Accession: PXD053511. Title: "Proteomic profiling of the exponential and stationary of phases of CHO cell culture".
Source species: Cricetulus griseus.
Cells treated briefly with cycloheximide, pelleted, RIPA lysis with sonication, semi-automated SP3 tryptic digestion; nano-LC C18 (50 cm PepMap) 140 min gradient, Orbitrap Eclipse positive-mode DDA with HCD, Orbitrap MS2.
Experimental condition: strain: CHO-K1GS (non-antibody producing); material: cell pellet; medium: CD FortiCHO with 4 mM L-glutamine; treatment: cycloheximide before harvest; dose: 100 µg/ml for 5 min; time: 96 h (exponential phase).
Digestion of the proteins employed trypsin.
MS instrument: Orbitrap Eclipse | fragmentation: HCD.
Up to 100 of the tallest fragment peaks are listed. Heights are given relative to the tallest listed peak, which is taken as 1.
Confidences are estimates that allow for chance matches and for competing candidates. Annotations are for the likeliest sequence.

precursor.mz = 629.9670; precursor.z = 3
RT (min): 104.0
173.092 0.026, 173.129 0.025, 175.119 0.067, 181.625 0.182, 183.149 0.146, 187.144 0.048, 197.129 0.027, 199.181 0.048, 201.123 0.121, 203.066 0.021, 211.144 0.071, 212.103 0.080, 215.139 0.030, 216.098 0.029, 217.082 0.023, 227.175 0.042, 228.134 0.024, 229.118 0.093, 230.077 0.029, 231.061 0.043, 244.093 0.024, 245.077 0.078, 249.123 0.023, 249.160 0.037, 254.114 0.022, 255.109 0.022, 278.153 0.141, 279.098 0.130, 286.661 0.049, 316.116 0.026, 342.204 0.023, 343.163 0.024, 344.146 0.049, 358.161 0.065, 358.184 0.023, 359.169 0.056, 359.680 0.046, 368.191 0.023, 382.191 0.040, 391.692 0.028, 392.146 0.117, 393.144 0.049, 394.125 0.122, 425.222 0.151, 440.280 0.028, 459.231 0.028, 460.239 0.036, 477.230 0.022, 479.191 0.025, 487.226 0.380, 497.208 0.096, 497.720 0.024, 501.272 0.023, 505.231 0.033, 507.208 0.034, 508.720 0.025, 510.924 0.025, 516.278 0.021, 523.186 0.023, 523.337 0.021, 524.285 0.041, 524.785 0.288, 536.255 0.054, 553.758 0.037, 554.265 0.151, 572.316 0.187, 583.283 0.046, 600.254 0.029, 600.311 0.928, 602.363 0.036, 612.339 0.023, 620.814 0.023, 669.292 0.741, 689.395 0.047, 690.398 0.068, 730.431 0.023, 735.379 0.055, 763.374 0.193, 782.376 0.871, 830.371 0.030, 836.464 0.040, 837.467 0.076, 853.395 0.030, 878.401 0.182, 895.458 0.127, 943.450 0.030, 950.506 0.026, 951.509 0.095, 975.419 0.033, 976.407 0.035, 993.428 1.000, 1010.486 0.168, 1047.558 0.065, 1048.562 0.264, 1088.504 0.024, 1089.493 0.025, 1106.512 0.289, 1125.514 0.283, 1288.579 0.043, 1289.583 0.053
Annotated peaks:
ion	m/z
int. LI-CO	199.181
int. DL-CO	201.123
int. DD-CO	203.066
int. SQ	216.098
int. DE-CO	217.082
int. LI	227.175
int. DL	229.118
int. DD	231.061
int. DE	245.077
b2-NH3	255.109
y2	278.153
int. YD	279.098
int. DLI	342.204
int. DDL	344.146
int. IDE	358.161
b3	359.169
b6^2	382.191
y6^2	391.692
int. DEF	392.146
int. YDD	394.125
y3	425.222
a4	459.231
b4	487.226
int. IDEF	505.231
int. LYDD	507.208
int. DEFM	523.186
y4-H2O	536.255
b9^2	553.758
y4	554.265
a5	572.316
b5-NH3	583.283
b5	600.311
y5	669.292
a6	735.379
b6	763.374
y6	782.376
b7	878.401
y7	895.458
b8-H2O	975.419
b8-NH3	976.407
b8	993.428
y8	1010.486
b9-H2O	1088.504
b9-NH3	1089.493
b9	1106.512
y9	1125.514
y10	1288.579
y10 isotope	1289.583
Sequence: DRSQLYDDLIDEFMK
How sure: confident, 99%
Not ruled out: n/a
Formula: C82H126N20O29S; Calculated mass: 1886.8720 Da; Explained intensity: 74%; Cleavages seen: 11 of 14; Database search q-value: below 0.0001; From protein: Malic enzyme (Me2, A0A9J7FCB0); Taxon: Cricetulus griseus; Neutral mass: 1886.879 Da; Residues whose order the peaks leave open: D1-S3, M14-K15